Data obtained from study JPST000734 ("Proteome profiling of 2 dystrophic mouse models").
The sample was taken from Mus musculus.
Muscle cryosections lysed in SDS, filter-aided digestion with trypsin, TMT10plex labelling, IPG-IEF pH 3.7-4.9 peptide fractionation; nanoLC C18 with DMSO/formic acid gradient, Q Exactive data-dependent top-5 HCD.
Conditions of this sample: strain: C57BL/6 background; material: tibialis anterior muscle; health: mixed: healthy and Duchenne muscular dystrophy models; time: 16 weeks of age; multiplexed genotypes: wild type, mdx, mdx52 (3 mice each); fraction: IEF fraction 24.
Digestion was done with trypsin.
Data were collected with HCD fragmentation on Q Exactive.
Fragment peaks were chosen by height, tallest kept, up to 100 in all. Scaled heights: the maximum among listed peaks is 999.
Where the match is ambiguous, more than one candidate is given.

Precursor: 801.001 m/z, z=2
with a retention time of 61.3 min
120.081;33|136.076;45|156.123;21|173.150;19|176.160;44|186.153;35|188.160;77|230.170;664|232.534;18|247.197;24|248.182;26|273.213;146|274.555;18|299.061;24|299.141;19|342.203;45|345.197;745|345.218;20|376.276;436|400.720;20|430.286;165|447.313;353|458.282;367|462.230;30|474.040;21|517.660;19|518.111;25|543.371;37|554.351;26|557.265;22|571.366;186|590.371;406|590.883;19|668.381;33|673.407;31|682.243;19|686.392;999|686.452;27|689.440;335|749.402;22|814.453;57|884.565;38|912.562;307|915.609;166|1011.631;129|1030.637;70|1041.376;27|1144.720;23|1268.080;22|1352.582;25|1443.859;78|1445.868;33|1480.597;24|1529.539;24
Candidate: (+229.16)-DLLDLLVE(+14.02)AK(+229.16)
How sure: 90%
Mods: a TMT 6/10/11-plex tag on the N-terminus, methylation on E8 and a TMT 6/10/11-plex tag on K10; Molecular formula: C68[13C]8H131N13[15N]2O21; Calculated mass: 1599.9853 Da; Intensity explained: 83%; Cleavages seen: 8 of 9; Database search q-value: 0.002; Residues whose order the peaks leave open: none
Labelled peaks:
b(4)	686.392
b(1)	345.197
tag ion	230.170
y(1)	376.276
y(3)	590.371
b(2)	458.282
y(2)	447.313
y(4)	689.440
b(6)	912.562
b(3)	571.366
y(6)	915.609
a(2)	430.286
b(7)	1011.631
y(7)	1030.637
internal LLD	342.203
a(6)	884.565
a(3)	543.371
b(4)-H2O	668.381